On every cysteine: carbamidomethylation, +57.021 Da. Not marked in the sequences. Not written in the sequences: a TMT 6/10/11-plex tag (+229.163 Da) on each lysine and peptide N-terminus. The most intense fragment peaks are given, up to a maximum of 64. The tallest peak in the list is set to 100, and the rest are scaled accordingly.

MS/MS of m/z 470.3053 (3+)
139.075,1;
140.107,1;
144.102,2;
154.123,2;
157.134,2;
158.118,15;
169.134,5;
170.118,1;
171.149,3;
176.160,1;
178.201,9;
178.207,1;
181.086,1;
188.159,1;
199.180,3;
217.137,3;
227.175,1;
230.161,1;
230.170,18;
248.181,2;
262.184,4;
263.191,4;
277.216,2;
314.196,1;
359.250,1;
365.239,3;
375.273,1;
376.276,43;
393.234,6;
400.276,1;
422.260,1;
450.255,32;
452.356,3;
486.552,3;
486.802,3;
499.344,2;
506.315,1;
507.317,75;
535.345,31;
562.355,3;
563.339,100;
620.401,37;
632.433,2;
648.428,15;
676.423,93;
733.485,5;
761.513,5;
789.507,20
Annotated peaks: b3+ = 563.339, b4+ = 676.423, y2+ = 507.317, y1+ = 376.276, y3+ = 620.401, b2+ = 450.255, a3+ = 535.345, b5+ = 789.507, tag ion = 230.170, a4+ = 648.428, b1+ = 393.234, a5+ = 761.513, y4+ = 733.485, internal LL-CO = 199.180, a1+ = 365.239, y1-NH3+ = 359.250, a2+ = 422.260, internal LL = 227.175
Call: YGLLILMK
Est. probability: 0.99
PTMs: only the fixed ones
Elemental formula: C62[13C]8H119N11[15N]2O14S
Intensity explained: 86%
Bond coverage: 7 of 7
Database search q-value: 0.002
Protein match: Cytochrome P450 2E1 (Cyp2e1, Q05421)
Residues: 310-317
Protein's organism: Mus musculus
Neutral mass: 1407.894 Da
Stretches of unproven order: none

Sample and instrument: The sample originates from Mus musculus. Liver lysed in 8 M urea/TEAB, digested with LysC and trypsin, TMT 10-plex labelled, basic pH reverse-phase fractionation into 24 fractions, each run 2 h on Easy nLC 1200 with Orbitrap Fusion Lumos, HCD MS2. Sample conditions: run type: fraction series; material: liver; genotype: Hlcs floxed; time: 24 h fasted; tmt mix: eGFP-injected control and iCre-injected Hlcs liver knockout; fraction: 23. Peptides were generated by digestion with trypsin. Fragmentation was carried out by HCD, with Orbitrap Fusion Lumos as the instrument.